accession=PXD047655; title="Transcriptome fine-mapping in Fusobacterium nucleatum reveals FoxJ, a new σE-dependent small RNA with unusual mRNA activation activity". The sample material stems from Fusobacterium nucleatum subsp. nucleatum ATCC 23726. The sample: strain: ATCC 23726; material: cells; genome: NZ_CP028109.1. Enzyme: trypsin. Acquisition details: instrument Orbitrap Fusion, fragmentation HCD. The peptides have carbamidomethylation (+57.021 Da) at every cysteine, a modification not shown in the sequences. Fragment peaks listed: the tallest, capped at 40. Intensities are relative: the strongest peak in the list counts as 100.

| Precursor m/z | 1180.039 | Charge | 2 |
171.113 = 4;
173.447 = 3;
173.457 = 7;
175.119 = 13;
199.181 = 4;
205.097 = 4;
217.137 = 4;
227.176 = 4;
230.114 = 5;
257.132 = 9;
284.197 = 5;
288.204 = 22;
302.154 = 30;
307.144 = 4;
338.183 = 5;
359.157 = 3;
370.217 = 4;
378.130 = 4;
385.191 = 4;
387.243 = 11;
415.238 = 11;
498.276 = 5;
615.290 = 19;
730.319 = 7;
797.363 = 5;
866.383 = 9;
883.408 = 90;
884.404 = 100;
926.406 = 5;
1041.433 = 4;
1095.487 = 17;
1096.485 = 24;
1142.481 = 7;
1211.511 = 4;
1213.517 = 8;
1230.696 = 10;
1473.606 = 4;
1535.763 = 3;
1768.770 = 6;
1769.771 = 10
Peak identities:
302.154 b3
1096.485 y9
615.290 y4
175.119 y1
387.243 a4
415.238 b4
730.319 y5
230.114 internal-TQ
338.183 y2
378.130 internal-FDD
1473.606 y12
171.113 b2
1211.511 y10
199.181 internal-IL-CO
227.176 internal-IL
359.157 internal-TQE
Candidates:
  IGMILTQEFDDPDPGN(+0.98)NYYR | 0.90
Mods: deamidation on N16; Calculated monoisotopic mass: 2358.0474 Da; Explained intensity: 31%; Bond coverage: 10 of 19; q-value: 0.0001; Species: Fusobacterium nucleatum; Precursor neutral mass: 2358.063 Da